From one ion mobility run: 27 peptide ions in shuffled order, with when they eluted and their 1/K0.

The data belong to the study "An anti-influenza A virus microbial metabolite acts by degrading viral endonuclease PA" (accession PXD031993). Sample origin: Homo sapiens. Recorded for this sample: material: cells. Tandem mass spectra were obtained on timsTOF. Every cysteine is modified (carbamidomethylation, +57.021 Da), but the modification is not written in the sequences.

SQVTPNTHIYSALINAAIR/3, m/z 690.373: 62.9 min, 1/K0 0.973
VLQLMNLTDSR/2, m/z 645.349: 55.6 min, 1/K0 0.941
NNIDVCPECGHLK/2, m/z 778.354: 20.4 min, 1/K0 1.037
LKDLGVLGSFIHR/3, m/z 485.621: 55.1 min, 1/K0 0.850
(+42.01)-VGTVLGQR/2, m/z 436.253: 43.2 min, 1/K0 0.803
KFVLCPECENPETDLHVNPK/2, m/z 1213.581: 40.9 min, 1/K0 1.298
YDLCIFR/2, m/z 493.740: 55.3 min, 1/K0 0.843
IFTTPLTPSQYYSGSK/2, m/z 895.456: 53.7 min, 1/K0 1.120
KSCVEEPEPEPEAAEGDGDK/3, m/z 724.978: 14.2 min, 1/K0 0.870
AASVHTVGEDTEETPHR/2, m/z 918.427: 8.5 min, 1/K0 1.134
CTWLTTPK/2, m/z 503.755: 33.0 min, 1/K0 0.869
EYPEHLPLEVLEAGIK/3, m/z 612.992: 70.4 min, 1/K0 0.847
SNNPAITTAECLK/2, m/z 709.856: 30.2 min, 1/K0 1.001
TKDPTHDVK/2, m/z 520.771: 4.7 min, 1/K0 0.852
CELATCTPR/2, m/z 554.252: 13.5 min, 1/K0 0.905
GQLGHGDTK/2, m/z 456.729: 0.8 min, 1/K0 0.813
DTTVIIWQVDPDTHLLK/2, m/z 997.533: 71.6 min, 1/K0 1.249
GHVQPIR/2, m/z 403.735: 7.2 min, 1/K0 0.770
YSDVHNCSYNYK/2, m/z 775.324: 10.3 min, 1/K0 1.028
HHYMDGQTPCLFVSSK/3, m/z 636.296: 33.5 min, 1/K0 0.840
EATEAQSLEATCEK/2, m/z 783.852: 16.4 min, 1/K0 1.021
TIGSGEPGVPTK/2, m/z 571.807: 17.7 min, 1/K0 0.880
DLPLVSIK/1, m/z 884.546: 33.6 min, 1/K0 1.174
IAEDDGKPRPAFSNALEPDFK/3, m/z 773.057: 41.1 min, 1/K0 0.942
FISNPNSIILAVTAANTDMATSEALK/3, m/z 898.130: 84.7 min, 1/K0 0.999
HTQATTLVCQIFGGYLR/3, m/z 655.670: 76.0 min, 1/K0 0.920
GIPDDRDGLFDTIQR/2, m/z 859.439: 47.2 min, 1/K0 1.086